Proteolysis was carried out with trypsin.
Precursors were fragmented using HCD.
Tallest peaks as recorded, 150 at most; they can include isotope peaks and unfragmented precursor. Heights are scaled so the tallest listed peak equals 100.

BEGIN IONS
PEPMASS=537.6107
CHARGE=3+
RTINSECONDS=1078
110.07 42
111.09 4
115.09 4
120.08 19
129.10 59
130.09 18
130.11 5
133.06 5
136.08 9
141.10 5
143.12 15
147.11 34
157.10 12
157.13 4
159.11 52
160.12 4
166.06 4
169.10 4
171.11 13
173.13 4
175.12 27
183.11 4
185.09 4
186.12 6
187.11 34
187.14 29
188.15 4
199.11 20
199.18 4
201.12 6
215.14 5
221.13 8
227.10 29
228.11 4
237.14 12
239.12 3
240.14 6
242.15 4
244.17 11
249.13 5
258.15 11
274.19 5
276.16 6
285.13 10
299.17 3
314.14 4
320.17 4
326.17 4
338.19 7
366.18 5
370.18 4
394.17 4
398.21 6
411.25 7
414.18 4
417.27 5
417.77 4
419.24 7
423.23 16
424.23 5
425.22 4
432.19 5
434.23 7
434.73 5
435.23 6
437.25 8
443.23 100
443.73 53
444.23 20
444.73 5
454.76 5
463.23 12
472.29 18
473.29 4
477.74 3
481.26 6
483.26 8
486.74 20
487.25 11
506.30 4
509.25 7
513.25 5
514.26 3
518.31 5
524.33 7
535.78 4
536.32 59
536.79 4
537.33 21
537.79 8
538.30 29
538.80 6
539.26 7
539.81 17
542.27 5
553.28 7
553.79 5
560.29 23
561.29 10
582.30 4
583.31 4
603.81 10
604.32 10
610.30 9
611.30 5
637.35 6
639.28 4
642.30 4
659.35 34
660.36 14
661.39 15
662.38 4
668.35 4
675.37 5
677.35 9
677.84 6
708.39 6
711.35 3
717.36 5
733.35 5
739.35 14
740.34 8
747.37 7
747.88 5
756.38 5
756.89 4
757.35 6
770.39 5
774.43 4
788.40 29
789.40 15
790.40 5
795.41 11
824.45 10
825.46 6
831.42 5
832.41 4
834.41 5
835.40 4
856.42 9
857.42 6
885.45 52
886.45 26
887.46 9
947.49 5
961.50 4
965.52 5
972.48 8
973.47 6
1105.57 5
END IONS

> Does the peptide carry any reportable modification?
No reportable modification.

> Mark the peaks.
[(175.12, "y1"), (274.19, "y2"), (411.25, "y3"), (524.33, "y4"), (661.39, "y5"), (824.45, "y6"), (961.50, "y7"), (481.26, "y7 2+"), (1105.57, "y9"), (553.28, "y9 2+"), (603.81, "y10 2+"), (677.35, "y11 2+"), (756.38, "y13 2+"), (157.10, "b2"), (258.15, "b3"), (668.35, "y11-H2O 2+"), (747.37, "y13-H2O 2+"), (240.14, "b3-H2O"), (129.10, "a2"), (110.07, "imm. H"), (120.08, "imm. F"), (136.08, "imm. Y"), (130.11, "a2 iso1"), (604.32, "y10 2+ iso1"), (677.84, "y11 2+ iso1"), (747.88, "y13-H2O 2+ iso1"), (756.89, "y13 2+ iso1"), (825.46, "y6 iso1")]

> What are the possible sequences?
1. VGTFTSGHYHLHVR (confidence 99%)
Further peaks fit a co-eluting peptide: VSPEVHFEK [z=2] - y1 147.11, b2 187.11, y2 276.16, y3 423.23, y4 560.29, y5 659.35, y6 788.40, y7 885.45, y8 972.48